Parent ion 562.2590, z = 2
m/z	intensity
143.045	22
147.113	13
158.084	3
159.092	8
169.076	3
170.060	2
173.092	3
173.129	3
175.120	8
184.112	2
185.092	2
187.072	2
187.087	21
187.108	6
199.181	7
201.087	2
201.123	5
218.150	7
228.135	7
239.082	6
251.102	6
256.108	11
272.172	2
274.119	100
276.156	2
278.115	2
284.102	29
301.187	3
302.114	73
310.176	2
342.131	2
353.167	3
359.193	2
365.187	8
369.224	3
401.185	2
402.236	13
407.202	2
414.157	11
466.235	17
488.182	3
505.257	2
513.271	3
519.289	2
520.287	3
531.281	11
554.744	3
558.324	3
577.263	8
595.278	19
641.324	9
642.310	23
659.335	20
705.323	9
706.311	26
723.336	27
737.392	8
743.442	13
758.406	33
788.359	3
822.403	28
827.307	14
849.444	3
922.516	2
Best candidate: DWVQETM(ox)AK
Match confidence: 99%
Lower-ranked matches: none found
Mods: oxidation on M7
Elemental formula: C48H74N12O17S
Theoretical neutral mass: 1122.5016 Da
Share of listed intensity explained: 67%
Bonds covered: 7 of 8
Matched peaks:
147.113  y1
159.092  immonium W
201.123  y2-NH3
218.150  y2
228.135  internal VQ
274.119  a2
284.102  b2-H2O
301.187  y3-CH4SO
302.114  b2
353.167  y6-H2O++
365.187  y3
401.185  b3
402.236  y4-CH4SO
466.235  y4
531.281  y5-CH4SO
577.263  y5-H2O
595.278  y5
659.335  y6-CH4SO
705.323  y6-H2O
706.311  y6-NH3
723.336  y6
758.406  y7-CH4SO
822.403  y7

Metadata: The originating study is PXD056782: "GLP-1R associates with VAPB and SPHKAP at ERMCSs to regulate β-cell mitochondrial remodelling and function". Taxonomy: Rattus norvegicus. Conditions of this sample: material: beta cell line (insulinoma cells); extract: anti-FLAG co-immunoprecipitate, on-bead tryptic digest. Cleavage enzyme: trypsin. Instrument and fragmentation method: Q Exactive, HCD.